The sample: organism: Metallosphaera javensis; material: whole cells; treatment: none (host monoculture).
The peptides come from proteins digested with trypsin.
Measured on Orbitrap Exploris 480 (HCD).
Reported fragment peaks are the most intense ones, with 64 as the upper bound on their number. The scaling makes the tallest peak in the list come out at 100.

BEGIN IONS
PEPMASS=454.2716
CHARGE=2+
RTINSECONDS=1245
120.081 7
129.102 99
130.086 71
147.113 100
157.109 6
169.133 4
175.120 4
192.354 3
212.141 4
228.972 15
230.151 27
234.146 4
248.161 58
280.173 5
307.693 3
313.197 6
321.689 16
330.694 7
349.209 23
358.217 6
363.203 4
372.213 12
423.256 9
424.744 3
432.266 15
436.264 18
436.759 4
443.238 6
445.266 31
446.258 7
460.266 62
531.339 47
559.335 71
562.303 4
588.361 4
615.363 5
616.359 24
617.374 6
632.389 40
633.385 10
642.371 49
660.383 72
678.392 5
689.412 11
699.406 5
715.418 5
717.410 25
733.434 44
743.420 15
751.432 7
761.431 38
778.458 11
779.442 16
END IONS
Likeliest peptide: RVGFVTTK (prob. 0.99)
Molecular formula: C41H70N12O11 | Calculated mass: 906.5287 Da | Error: -0.1 ppm | Explained intensity: 79% | Backbone bonds with an ion: 6 of 7
Interpreted peaks:
  147.113 y(1)
  129.102 y(1)-H2O
  660.383 b(6)
  130.086 y(1)-NH3
  559.335 b(5)
  460.266 b(4)
  248.161 y(2)
  642.371 b(6)-H2O
  531.339 a(5)
  733.434 a(7)
  632.389 a(6)
  761.431 b(7)
  445.266 parent-H2O²⁺
  230.151 y(2)-H2O
  349.209 y(3)
  321.689 b(6)-H2O²⁺
  743.420 b(7)-H2O
  372.213 b(7)-H2O²⁺
  330.694 b(6)²⁺
  120.081 immonium F
  751.432 y(7)
  313.197 b(3)
  443.238 b(4)-NH3
  280.173 b(5)²⁺